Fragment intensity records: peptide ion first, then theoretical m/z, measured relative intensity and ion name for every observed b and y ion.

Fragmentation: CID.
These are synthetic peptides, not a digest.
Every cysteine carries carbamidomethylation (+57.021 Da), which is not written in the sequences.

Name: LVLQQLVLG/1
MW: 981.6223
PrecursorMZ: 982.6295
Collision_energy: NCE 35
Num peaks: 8
454.3024 3 b4
582.3610 6 b5
657.3930 4 y6
695.4450 22 b6
770.4771 2 y7
794.5134 69 b7
869.5455 6 y8
907.5975 100 b8

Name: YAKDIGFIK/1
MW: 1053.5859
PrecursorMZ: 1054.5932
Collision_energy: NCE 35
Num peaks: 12
363.2027 2 b3
407.2653 2 y3
464.2867 18 y4
478.2296 8 b4
577.3708 50 y5
591.3137 13 b5
648.3351 7 b6
692.3978 24 y6
795.4036 45 b7
820.4927 16 y7
891.5298 6 y8
908.4876 100 b8

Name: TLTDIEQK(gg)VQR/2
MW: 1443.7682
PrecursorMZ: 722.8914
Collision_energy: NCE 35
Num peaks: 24
215.1390 3 b2
303.1775 25 y2
316.1867 4 b3
386.7249 8 y5^2+
402.2459 31 y3
431.2137 16 b4
451.2462 2 y6^2+
507.7882 14 y7^2+
522.2720 1 b8^2+
544.2977 13 b5
565.3016 10 y8^2+
615.8255 100 y9^2+
644.3839 42 y4
672.3675 6 y10^2+
673.3403 11 b6
772.4424 56 y5
801.3989 8 b7
901.4850 87 y6
1014.5691 19 y7
1043.5367 20 b8
1129.5961 18 y8
1142.6052 25 b9
1230.6437 20 y9
1270.6637 27 b10

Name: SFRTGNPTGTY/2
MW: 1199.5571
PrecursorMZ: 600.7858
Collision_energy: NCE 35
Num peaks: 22
182.0812 4 y1
235.1077 11 b2
283.1288 4 y2
332.1641 2 b6^2+
340.1503 2 y3
380.6905 1 b7^2+
391.2088 100 b3
431.2143 1 b8^2+
459.7250 3 b9^2+
483.7356 13 y9^2+
492.2565 10 b4
510.2489 40 b10^2+
538.2507 18 y5
549.2780 3 b5
652.2937 1 y6
663.3209 17 b6
760.3737 2 b7
810.3629 4 y8
861.4213 7 b8
918.4428 6 b9
966.4639 3 y9
1019.4905 5 b10